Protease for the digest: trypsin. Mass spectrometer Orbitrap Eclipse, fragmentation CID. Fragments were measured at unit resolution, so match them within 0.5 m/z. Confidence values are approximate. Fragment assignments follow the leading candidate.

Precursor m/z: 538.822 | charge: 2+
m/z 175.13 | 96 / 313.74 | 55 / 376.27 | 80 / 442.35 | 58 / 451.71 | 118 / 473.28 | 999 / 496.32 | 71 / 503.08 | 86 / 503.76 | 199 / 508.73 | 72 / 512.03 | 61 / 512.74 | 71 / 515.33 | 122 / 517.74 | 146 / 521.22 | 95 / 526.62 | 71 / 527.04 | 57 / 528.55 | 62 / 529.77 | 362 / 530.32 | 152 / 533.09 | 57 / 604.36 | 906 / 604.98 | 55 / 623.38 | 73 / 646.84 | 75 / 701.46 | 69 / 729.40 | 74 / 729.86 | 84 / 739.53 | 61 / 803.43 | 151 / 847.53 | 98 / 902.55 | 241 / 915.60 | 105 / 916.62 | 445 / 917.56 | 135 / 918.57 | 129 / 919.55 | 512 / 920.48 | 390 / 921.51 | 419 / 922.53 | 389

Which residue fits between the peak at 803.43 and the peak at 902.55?
The difference is 99.12, which corresponds to valine (V), residue mass 99.07.

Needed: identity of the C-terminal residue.
R, that is, arginine.

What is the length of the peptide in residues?
It has 8 residues.

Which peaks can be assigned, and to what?
473.28 y5; 604.36 b3; 529.77 precursor-H2O(2+); 902.55 b7; 803.43 b6; 175.13 y1; 376.27 b1; 729.40 b5-NH3; 701.46 y7

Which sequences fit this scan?
* [+304.2071]-ALDAAGVR | fairly high, 85%

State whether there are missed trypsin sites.
Missed sites: 0.

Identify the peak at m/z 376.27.
m/z 376.27: b1, the first residue (A), charge 1+.

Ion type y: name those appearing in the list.
y1, y5 and y7.

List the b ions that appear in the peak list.
b1, b3, b6 and b7.